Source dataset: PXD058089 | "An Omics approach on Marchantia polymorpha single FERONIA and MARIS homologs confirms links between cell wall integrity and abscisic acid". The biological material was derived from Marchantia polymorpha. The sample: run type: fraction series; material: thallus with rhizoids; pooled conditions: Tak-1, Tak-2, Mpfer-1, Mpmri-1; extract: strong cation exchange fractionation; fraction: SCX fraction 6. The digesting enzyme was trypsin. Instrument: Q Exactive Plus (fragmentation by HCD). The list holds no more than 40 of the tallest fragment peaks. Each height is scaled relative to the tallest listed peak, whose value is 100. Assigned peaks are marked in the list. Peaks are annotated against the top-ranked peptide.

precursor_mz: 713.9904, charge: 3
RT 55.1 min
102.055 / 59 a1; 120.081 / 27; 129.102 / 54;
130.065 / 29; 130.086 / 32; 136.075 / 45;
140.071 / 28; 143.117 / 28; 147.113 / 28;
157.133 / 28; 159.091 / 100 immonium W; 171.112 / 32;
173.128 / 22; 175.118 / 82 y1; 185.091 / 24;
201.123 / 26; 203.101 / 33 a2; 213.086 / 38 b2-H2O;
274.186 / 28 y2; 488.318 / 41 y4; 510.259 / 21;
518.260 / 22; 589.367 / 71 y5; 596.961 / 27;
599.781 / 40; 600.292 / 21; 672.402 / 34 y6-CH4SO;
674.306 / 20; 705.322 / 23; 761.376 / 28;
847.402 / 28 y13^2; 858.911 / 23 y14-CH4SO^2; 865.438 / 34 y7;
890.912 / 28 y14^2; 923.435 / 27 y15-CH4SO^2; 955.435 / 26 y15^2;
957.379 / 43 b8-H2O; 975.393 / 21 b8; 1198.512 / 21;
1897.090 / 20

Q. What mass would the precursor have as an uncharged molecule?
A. M = (m/z − 1.00728) × 3 = 2138.949 Da.

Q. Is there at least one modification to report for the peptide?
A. Yes, the peptide is modified: oxidation on M12.

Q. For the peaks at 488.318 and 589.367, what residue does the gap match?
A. Observed difference: 101.049. Matching residue: threonine (T). Residue mass: 101.048.

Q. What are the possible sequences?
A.
1. ETESDRQEWNEM[+15.9949]TTLVR | very high